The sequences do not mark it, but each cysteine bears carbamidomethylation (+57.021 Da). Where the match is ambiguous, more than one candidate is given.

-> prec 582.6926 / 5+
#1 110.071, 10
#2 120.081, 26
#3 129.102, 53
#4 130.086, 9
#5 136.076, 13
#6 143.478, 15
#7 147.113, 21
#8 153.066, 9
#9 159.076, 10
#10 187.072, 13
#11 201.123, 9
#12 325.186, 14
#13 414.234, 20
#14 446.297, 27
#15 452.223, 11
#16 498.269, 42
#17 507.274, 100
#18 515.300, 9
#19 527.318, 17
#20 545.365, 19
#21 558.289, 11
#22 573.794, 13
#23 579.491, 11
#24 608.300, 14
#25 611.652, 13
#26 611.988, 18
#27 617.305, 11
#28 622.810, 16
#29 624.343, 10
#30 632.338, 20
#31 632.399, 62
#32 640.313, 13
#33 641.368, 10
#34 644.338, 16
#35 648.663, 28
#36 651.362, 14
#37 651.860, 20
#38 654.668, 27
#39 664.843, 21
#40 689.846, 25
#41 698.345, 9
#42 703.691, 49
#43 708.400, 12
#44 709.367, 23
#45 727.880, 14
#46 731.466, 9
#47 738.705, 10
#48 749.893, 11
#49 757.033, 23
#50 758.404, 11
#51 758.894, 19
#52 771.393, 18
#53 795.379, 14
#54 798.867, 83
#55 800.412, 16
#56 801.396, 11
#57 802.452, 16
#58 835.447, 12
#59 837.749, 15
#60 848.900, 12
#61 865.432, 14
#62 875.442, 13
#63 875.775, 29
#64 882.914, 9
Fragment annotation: 110.071 -> immonium H | 120.081 -> immonium F | 129.102 -> y_1-H2O | 130.086 -> y_1-NH3 | 136.076 -> immonium Y | 147.113 -> y_1 | 414.234 -> b_4 | 527.318 -> b_5 | 558.289 -> y_9(2+) | 611.652 -> y_15(3+) | 611.988 -> y_15(3+)+i | 622.810 -> y_10(2+) | 641.368 -> b_6 | 654.668 -> y_16(3+) | 703.691 -> y_17(3+) | 727.880 -> y_12(2+) | 757.033 -> y_18(3+) | 771.393 -> y_13(2+) | 801.396 -> b_7 | 835.447 -> y_14(2+) | 865.432 -> y_7
Best match: KVGELNCFEYKSPLEIHTIEDM(+15.99)IK
Match confidence: 0.99
Calculated monoisotopic mass: 2908.4351 Da; Error: -2.9 ppm; Backbone bonds with an ion: 13 of 23; Species: Caenorhabditis elegans; Observed mass: 2908.427 Da; Residues the ladder does not order: K1-E4, P13-L14, I16-H17, T18-I23
Likely interfering peptide: IADKNADDRFFTSDVSVSLVK [z=4] - 446.297 -> y_4 | 545.365 -> y_5 | 632.399 -> y_6 | 731.466 -> y_7

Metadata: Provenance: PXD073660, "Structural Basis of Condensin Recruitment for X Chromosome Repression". The sample under study is from Caenorhabditis elegans. Recombinant proteins cross-linked with 0.5 mM BS3, cross-linked bands excised from SDS-PAGE, in-gel trypsin digest; Vanquish Neo with 50 cm µPAC Neo column, 60 min gradient; Orbitrap Ascend DDA, stepped HCD. The sample: treatment: BS3 cross-linking; dose: 0.5 mM BS3; extract: in-gel trypsin digest of cross-linked bands. Proteins were cut into peptides with trypsin. The spectra were recorded on Orbitrap Ascend.